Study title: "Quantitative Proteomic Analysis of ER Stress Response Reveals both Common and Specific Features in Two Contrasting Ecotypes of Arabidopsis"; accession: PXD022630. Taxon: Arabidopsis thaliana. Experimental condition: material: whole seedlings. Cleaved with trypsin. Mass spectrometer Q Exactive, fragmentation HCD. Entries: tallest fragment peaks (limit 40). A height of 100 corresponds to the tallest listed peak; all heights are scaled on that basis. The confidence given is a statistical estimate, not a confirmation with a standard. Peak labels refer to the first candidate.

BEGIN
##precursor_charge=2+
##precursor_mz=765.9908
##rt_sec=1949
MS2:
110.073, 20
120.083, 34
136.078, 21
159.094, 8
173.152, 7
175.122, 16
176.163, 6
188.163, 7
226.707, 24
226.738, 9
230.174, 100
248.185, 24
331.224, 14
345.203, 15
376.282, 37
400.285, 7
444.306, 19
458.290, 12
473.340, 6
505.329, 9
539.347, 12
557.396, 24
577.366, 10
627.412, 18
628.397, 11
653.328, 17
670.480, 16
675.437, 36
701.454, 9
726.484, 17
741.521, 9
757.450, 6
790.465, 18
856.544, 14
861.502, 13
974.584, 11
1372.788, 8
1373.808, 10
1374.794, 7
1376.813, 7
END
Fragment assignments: y1 at 376.282 | y2 at 505.329 | y4 at 675.437 | y5 at 790.465 | y6 at 861.502 | y7 at 974.584 | b1 at 331.224 | b2 at 444.306 | b3 at 557.396 | b4 at 670.480 | b5 at 741.521 | b6 at 856.544 | whole tag at 230.174
ID: [TMT6plex]-TILLAN[Deamidated]GIEK[TMT6plex]
Match confidence: 99%
Molecular formula: C64[13C]8H125N13[15N]2O20 | Calculated monoisotopic mass: 1529.9434 Da | Intensity explained: 48% | Backbone bonds with an ion: 8 of 9 | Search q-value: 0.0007 | Neutral mass: 1529.967 Da | Residues whose order the peaks leave open: G7-I8